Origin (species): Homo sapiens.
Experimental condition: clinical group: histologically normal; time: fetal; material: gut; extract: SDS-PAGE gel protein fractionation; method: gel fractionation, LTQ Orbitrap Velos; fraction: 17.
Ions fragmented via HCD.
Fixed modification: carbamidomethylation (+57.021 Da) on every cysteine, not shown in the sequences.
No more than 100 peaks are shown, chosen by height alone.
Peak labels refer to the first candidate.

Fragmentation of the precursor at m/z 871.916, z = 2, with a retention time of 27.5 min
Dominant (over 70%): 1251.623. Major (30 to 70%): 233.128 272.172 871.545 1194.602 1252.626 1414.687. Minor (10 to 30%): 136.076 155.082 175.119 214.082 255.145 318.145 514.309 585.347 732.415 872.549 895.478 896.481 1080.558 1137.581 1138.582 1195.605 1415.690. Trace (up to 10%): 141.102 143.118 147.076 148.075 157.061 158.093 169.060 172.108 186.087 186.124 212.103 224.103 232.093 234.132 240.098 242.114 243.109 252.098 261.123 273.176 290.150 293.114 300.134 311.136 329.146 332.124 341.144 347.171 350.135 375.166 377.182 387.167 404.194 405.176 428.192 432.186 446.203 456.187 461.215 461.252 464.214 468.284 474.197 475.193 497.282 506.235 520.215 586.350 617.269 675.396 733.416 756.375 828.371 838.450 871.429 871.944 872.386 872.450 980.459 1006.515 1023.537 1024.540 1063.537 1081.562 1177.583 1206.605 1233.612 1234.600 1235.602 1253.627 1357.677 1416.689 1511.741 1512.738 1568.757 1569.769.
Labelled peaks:
514.309 → y4
585.347 → y5
732.415 → y6
895.478 → y7
1023.537 → y8
1080.558 → y9
1137.581 → y10
1194.602 → y11
1251.623 → y12
1414.687 → y13
1511.741 → y14
756.375 → y14²⁺
1568.757 → y15
232.093 → b3
329.146 → b4
497.282 → y4-NH3
1006.515 → y8-NH3
1063.537 → y9-NH3
1177.583 → y11-NH3
1234.600 → y12-NH3
157.061 → b2-H2O
214.082 → b3-H2O
311.136 → b4-H2O
474.197 → b5-H2O
147.076 → a2
155.082 → internal GP
158.093 → internal GQ-CO
186.087 → internal GQ
224.103 → internal SGP-H2O
233.128 → internal PY-CO
242.114 → internal SGP
243.109 → internal GGQ
261.123 → internal PY
318.145 → internal GPY
375.166 → internal GPYG
405.176 → internal SGPY
432.186 → internal PYGGG
136.076 → imm. Y
234.132 → internal PY-CO 13C
586.350 → y5 13C
733.416 → y6 13C
896.481 → y7 13C
1024.540 → y8 13C
1081.562 → y9 13C
1138.582 → y10 13C
1195.605 → y11 13C
1235.602 → y12-NH3 13C
1252.626 → y12 13C
1253.627 → y12 13C2
1415.690 → y13 13C
1416.689 → y13 13C2
1512.738 → y14 13C
1569.769 → y15 13C
Plausible peptides: {"SSGPYGGGGQYFAKPRN": "99%"}
PTMs: none
Formula: C77H111N23O24
Calculated monoisotopic mass: 1741.8172 Da
Explained intensity: 72%
Backbone bonds with an ion: 12 of 16
Protein match: Heterogeneous nuclear ribonucleoprotein A1 (HNRNPA1, P09651)